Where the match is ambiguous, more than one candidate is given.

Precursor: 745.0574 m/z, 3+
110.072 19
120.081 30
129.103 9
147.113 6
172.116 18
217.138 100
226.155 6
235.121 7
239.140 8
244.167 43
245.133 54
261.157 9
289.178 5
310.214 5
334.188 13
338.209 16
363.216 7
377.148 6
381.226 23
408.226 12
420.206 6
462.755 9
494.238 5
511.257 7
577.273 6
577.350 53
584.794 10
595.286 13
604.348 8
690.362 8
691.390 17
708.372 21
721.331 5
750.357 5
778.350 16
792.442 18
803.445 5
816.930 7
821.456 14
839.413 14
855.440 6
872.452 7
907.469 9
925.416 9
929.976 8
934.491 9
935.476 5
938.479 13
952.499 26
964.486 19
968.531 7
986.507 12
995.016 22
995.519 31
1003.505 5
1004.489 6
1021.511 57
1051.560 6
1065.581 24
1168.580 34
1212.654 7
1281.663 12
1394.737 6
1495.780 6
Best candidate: MLIN[+0.9840]QHTLLFGGDTNPVHPK
Chance of being right: 0.75
Also possible: MLINQ[+0.9840]HTLLFGGDTNPVHPK - 0.25
Positional isomers that this scan does not fully resolve.
Observed mass: 2232.150 Da
Fragment assignments (top candidate):
147.113 → y1+
244.167 → y2+
381.226 → y3+
577.350 → y5+
289.178 → y5++
691.390 → y6+
792.442 → y7+
907.469 → y8+
964.486 → y9+
1021.511 → y10+
511.257 → y10++
1168.580 → y11+
584.794 → y11++
1281.663 → y12+
1394.737 → y13+
816.930 → y15++
938.479 → y17++
995.016 → y18++
1051.560 → y19++
245.133 → b2+
839.413 → b7+
420.206 → b7++
952.499 → b8+
1065.581 → b9+
1212.654 → b10+
129.103 → y1-H2O+
226.155 → y2-H2O+
363.216 → y3-H2O+
1003.505 → y10-H2O+
1004.489 → y10-NH3+
872.452 → y16-NH3++
721.331 → b6-NH3+
934.491 → b8-H2O+
935.476 → b8-NH3+
217.138 → a2+
235.121 → int HP
334.188 → int PVH
377.148 → int FGGD
494.238 → int IN[+0.9840]QH
110.072 → imm H
120.081 → imm F
995.519 → y18++ 13C

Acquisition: The sample is from Homo sapiens. enzyme=trypsin. Fragmentation used: HCD.